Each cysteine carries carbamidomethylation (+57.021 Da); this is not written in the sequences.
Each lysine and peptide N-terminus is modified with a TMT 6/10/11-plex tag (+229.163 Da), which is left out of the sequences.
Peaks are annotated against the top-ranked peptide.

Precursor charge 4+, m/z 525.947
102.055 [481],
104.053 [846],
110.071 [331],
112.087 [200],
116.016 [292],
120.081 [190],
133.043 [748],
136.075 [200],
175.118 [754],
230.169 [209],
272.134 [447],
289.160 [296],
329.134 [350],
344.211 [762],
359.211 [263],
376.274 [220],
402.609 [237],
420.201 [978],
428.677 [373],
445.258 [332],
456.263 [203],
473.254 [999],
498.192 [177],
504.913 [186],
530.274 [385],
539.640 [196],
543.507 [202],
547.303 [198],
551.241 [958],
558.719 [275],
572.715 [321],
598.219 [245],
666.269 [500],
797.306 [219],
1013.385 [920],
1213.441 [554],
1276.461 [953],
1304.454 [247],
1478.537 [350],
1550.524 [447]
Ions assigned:
102.06 imm(E)
104.05 imm(M)
112.09 imm(R-NH3)
133.04 imm(C(cam))
175.12 y1
230.17 whole tag
272.13 y2-NH3
289.16 y2
344.21 b2
420.20 y3
445.26 a3
473.25 b3
530.27 b4
551.24 y4
666.27 y5
797.31 y6
1013.39 b8
1276.46 a10
1304.45 b10
1550.52 b12
Top candidate: GGEGCGVEMCMDMMNR with a potassium ion in place of a proton (+37.956 Da) (unlocalised)
P(correct): 90%
Protein: ShKT domain-containing protein (NEMVEDRAFT_v1g214461, A7SMA6) | Protein positions: 64-79 | Protein's organism: Nematostella vectensis

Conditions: The origin of the sample is Nematostella vectensis. Sample conditions: material: decellularized mesoglea (extracellular matrix). The protease here was trypsin. Spectra were acquired on Q Exactive.